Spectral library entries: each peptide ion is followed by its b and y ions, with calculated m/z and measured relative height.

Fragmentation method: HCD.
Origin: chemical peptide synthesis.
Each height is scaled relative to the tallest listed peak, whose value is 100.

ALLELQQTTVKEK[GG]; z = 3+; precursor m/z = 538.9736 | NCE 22
715.90	100 y11++
538.29	58 y8++
185.13	36 b2+
659.35	36 y10++
594.83	22 y9++
518.29	15 y3+
718.41	13 y5+
617.36	12 y4+
819.46	12 y6+
298.21	11 b3+
427.26	10 b4+
261.16	8 y1+
947.52	7 y7+
410.23	6 y6++
796.46	4 b7+
474.26	3 y7++

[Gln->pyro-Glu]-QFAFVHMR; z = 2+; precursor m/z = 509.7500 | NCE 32
443.22	100 y3+
542.29	71 y4+
689.36	33 y5+
306.16	31 y2+
345.18	23 y5++
330.14	22 b3+
175.12	21 y1+
380.70	17 y6++
477.21	16 b4+
271.65	15 y4++
760.39	14 y6+
259.11	5 b2+
713.34	5 b6+
576.28	2 b5+

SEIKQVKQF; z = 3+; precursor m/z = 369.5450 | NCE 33
166.09	100 y1+
521.31	77 y4+
217.08	38 b2+
422.24	13 y3+
389.23	11 y6++
294.14	9 y2+
586.32	8 b5+
777.46	6 y6+
685.39	5 b6+
649.37	4 y5+

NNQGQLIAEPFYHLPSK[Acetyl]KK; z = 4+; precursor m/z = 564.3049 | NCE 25
743.91	100 y12++
643.87	74 y10++
655.32	36 b6+
429.58	18 y10+++
800.45	18 y13++
708.39	15 y11++
542.23	12 b5+
629.40	7 y5+
768.40	5 b7+
856.99	4 y14++
521.81	3 y8++
533.97	3 y13+++
595.34	3 y9++
839.44	3 b8+
879.54	3 y7+
357.15	2 b3+
496.27	2 y12+++
742.48	2 y6+
147.11	1 y1+
229.09	1 b2+
414.17	1 b4+
676.04	1 y17+++

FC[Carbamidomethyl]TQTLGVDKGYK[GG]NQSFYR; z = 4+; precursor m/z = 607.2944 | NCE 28
838.41	100 y13++
572.28	38 y4+
945.48	35 y15++
760.37	27 y11++
308.11	25 b2+
894.96	23 y14++
638.26	20 b5+
485.25	16 y3+
809.90	14 y12++
700.34	13 y5+
814.38	13 y6+
702.85	10 y10++
707.02	10 y17+++
537.21	6 b4+
338.18	5 y2+
1276.61	5 y9+
175.12	4 y1+
808.37	4 b7+
409.15	3 b3+
528.76	3 y7++
559.28	3 y13+++
638.81	3 y9++
540.27	2 y12+++
576.28	2 b14+++
596.97	2 y14+++
618.96	2 b15+++
630.65	2 y15+++
751.34	2 b6+
1009.51	2 y16++
1056.52	2 y7+
575.78	1 b10++
604.29	1 b11++
1219.59	1 y8+

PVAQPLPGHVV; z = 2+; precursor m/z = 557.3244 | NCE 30
508.29	100 y5+
449.25	87 b9++
718.42	77 y7+
197.13	56 b2+
396.22	49 b4+
268.17	45 b3+
917.52	34 y9+
498.78	24 b10++
354.21	12 y3+
606.36	11 b6+
760.44	11 b8+
897.49	11 b9+
621.37	8 y6+
118.09	7 y1+
217.15	7 y2+
359.72	6 y7++
1016.59	6 y10+
411.24	5 y4+

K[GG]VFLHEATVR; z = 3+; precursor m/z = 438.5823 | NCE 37
575.31	100 y5+
356.69	82 y6++
446.27	62 y4+
712.37	61 y6+
175.12	25 y1+
825.46	25 y7+
486.77	21 y8++
972.53	19 y8+
413.23	17 y7++
375.24	14 y3+
536.30	13 y9++
274.19	4 y2+
1071.59	4 y9+
342.21	2 b2+
370.22	2 b5++
489.28	2 b3+
602.37	2 b4+